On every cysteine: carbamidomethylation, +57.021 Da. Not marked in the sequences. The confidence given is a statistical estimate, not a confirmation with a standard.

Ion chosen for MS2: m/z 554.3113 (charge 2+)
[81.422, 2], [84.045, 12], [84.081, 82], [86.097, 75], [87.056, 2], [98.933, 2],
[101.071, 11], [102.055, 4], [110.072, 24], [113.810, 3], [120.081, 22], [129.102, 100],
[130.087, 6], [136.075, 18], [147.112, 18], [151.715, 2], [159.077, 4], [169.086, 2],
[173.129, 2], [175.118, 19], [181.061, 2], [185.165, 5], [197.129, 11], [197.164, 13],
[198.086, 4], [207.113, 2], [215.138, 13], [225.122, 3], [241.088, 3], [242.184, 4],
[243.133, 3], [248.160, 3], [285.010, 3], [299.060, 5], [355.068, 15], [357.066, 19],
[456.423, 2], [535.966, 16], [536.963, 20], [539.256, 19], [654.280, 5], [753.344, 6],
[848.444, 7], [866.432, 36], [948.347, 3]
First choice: KIIVDSYGGR
Assignment confidence: 99%
Precursor error: -0.3 ppm | Intensity explained: 42% | Bond coverage: 5 of 9 | Protein match: S-adenosylmethionine synthase (metK, A0A521G158) | Residues the ladder does not order: K1-I2, S6-G9
Peak annotations:
84.08	Imm-K-NH3
86.10	Imm-L/I
866.43	y8
539.26	y5
175.12	y1
136.08	Imm-Y
753.34	y7
654.28	y6
242.18	b2

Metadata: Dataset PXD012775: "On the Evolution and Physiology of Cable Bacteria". The sample material stems from Candidatus Electronema. Sample details: material: freshwater sediment enrichment lysate. The enzyme used for digestion was trypsin. Data acquired on Q Exactive. Note that fragments of known charge are reported as if singly charged.